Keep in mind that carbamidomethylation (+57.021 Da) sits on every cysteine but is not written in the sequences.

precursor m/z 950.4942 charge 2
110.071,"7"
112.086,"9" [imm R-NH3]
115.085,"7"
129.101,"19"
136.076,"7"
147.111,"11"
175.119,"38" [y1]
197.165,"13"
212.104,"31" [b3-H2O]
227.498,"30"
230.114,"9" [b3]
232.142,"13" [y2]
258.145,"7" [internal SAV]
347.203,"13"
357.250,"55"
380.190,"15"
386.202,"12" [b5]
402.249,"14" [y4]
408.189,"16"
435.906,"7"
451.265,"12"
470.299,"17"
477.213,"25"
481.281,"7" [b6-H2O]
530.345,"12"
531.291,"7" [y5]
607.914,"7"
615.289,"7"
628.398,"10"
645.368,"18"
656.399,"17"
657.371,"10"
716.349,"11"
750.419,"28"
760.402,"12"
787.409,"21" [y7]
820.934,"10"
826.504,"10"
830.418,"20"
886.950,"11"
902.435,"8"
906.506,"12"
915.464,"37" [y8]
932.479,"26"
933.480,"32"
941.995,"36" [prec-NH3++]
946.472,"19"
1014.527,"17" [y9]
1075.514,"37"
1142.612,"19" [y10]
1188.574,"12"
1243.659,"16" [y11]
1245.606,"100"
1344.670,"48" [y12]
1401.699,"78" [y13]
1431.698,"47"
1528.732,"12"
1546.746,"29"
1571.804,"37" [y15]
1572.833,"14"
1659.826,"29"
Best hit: ASAVGIGTTQVQQQEGLGR, 99%
Calculated mass: 1898.9810 Da | Error: -3.8 ppm | Share of listed intensity explained: 36% | Protein: MICOS complex subunit MIC60 (IMMT, F1MXX0) | Position in protein: 729-747 | Observed mass: 1898.974 Da

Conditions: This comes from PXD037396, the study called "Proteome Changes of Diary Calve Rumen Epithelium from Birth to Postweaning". Derived from Bos taurus. Recorded for this sample: strain: Holstein; material: rumen epithelium. Proteins were proteolysed with trypsin. Tandem mass spectra were obtained on Q Exactive HF by means of HCD fragmentation.